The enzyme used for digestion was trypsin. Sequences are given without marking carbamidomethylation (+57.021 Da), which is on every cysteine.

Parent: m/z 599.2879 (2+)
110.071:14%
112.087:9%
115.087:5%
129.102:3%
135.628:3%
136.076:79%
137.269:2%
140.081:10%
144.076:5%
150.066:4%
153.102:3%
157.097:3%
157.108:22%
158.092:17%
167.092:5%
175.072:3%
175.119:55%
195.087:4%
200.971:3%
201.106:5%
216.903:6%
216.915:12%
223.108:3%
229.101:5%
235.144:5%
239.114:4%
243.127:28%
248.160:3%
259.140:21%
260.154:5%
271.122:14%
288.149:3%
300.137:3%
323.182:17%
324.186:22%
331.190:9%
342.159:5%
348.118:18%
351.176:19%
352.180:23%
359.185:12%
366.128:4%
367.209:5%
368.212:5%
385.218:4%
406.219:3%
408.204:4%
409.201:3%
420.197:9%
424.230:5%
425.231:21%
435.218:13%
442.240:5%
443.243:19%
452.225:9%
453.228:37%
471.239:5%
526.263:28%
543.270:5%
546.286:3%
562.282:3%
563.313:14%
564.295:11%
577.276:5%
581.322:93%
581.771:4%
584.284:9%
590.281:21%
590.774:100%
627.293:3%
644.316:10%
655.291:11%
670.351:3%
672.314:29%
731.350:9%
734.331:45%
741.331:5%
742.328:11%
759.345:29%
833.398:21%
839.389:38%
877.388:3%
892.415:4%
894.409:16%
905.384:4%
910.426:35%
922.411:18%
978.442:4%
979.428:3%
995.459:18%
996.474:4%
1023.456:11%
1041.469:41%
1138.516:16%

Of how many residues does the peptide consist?
10 amino acid residues.

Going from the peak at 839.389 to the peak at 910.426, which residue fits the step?
It works out to 71.037, which fits alanine (A) (residue mass 71.037).

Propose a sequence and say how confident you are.
RMAPSESYTR
How sure: 0.99

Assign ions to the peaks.
175.119 (y1), 526.263 (y4), 839.389 (y7), 420.197 (y7 2+), 910.426 (y8), 1041.469 (y9), 288.149 (b2), 359.185 (b3), 543.270 (b5), 672.314 (b6), 759.345 (b7), 922.411 (b8), 1023.456 (b9), 157.108 (y1-H2O), 158.092 (y1-NH3), 259.140 (y2-NH3), 892.415 (y8-H2O), 271.122 (b2-NH3), 342.159 (b3-NH3), 655.291 (b6-NH3), 741.331 (b7-H2O), 905.384 (b8-NH3), 260.154 (a2), 331.190 (a3), 644.316 (a6), 731.350 (a7), 894.409 (a8), 995.459 (a9), 590.281 (precursor-H2O 2+), 590.774 (precursor-NH3 2+), 300.137 (int(MAP)), 112.087 (R-NH3 immonium), 136.076 (Y immonium)

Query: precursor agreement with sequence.
The computed m/z is 599.2877; the error is therefore +0.4 ppm.